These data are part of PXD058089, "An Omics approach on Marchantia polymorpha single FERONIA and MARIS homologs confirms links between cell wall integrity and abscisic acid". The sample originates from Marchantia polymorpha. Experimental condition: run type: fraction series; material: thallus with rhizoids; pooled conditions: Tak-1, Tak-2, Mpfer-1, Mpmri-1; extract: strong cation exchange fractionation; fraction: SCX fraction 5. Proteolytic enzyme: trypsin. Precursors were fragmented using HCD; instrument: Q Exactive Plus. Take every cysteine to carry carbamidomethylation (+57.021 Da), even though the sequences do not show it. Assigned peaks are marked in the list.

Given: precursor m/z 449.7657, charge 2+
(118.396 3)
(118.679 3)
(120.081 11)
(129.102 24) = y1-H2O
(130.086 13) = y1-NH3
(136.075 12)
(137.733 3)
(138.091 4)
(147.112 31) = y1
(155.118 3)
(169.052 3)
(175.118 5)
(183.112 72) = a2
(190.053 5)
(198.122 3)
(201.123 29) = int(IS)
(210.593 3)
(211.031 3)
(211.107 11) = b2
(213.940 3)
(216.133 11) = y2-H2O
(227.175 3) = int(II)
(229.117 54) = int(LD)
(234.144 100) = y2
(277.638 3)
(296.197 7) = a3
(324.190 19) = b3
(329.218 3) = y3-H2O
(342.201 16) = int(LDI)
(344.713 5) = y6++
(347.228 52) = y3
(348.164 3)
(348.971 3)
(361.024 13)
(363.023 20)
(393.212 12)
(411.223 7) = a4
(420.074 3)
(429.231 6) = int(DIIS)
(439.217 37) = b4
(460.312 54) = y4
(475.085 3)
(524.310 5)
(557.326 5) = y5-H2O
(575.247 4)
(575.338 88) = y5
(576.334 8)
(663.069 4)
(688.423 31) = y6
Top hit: [-17.0265]-QVLDIISK (high, 99%)
Mods: cyclisation to pyroglutamate on the N-terminus | Error: -0.3 ppm | Bond coverage: 6 of 7 | Protein: phosphoribosylformylglycinamidine cyclo-ligase (AXG93_4875s1340, A0A176WNI2) | Location: 296-303 | Order not fixed by the main ion series: Q1-V2